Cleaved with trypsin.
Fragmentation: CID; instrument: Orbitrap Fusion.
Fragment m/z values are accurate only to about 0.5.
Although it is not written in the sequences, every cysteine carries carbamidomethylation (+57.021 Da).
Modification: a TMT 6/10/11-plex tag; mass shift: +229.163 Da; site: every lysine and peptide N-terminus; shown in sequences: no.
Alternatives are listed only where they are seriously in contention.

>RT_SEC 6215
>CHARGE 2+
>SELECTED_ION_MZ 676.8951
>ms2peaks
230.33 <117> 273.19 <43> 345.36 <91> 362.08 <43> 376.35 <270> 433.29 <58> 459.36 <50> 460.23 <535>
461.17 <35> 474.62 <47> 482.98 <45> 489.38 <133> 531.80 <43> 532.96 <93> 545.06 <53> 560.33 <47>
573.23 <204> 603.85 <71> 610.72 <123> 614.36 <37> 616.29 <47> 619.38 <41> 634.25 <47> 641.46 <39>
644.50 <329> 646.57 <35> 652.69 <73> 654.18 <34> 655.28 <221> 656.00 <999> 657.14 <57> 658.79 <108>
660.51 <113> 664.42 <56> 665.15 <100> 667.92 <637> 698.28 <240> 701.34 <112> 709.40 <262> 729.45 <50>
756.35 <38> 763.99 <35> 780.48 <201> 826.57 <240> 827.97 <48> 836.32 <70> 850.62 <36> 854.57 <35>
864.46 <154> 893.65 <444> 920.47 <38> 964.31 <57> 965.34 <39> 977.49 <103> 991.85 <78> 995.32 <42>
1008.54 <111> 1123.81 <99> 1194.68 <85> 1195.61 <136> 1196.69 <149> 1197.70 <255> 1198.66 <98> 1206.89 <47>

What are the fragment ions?
376.35 (y1), 489.38 (y2), 709.40 (y4), 780.48 (y5), 893.65 (y6), 1008.54 (y7), 345.36 (b1), 460.23 (b2), 573.23 (b3), 644.50 (b4), 701.34 (b5), 864.46 (b6), 977.49 (b7), 667.92 (precursor-H2O²⁺), 461.17 (b2+i)

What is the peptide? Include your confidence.
  DDLAGYLK (very strong)